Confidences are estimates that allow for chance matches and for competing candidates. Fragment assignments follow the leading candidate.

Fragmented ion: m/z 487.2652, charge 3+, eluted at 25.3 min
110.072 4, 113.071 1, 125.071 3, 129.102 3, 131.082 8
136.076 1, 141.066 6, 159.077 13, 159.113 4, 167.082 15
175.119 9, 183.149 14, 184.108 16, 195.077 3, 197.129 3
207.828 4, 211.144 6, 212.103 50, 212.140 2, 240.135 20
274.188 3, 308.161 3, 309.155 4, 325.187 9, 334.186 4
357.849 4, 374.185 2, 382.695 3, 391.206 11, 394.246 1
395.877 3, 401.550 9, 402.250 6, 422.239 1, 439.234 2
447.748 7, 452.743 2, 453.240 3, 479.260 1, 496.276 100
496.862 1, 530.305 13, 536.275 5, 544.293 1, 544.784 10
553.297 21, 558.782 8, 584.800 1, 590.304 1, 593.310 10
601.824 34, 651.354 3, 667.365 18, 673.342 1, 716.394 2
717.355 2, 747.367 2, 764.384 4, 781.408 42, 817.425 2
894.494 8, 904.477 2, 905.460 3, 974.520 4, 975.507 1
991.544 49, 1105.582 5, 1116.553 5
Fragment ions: 175.119 -> y_1 +R; 274.188 -> y_2 +V; 402.250 -> y_3 +Q; 530.305 -> y_4 +Q; 667.365 -> y_5 +H; 334.186 -> y_5(2+); 781.408 -> y_6 +N; 391.206 -> y_6(2+); 894.494 -> y_7 +I; 447.748 -> y_7(2+); 991.544 -> y_8 +P; 496.276 -> y_8(2+); 1105.582 -> y_9 +N; 553.297 -> y_9(2+); 601.824 -> y_10(2+) +P; 401.550 -> y_10(3+); 651.354 -> y_11(2+) +V; 159.077 -> b_2 +AS; 764.384 -> y_6-17; 382.695 -> y_6-17(2+); 439.234 -> y_7-17(2+); 974.520 -> y_8-17; 544.784 -> y_9-17(2+); 593.310 -> y_10-17(2+); 141.066 -> b_2-18; 240.135 -> b_3-18; 584.800 -> b_11-18(2+); 131.082 -> a_2; 183.149 -> internal-PI-28; 184.108 -> internal-PN-28; 197.129 -> internal-VP; 211.144 -> internal-PI; 212.103 -> internal-PN; 309.155 -> internal-PNP; 325.187 -> internal-NPI; 422.239 -> internal-PNPI; 590.304 -> internal-PINHQ; 673.342 -> internal-PNPINH; 110.072 -> imm(H)
Putative peptide: ASVPNPINHQQVR (firm)
Calculated mass: 1458.7692 Da
Explained intensity: 86%
Cleavages seen: 11 of 12
Neutral mass: 1458.774 Da

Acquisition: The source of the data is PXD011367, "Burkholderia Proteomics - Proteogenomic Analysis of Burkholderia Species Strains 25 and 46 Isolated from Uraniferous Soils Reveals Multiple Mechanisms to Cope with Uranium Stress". The sample was prepared from Burkholderia sp. H5.7(2011). Sample conditions: strain: SRS-46; genome: SAMN08567954; material: cells; treatment: untreated (no uranium); dose: 0 µM uranium; time: 1 day; medium: 4 M medium with 0.04% yeast extract. Digested with trypsin. Source instrument: Q Exactive.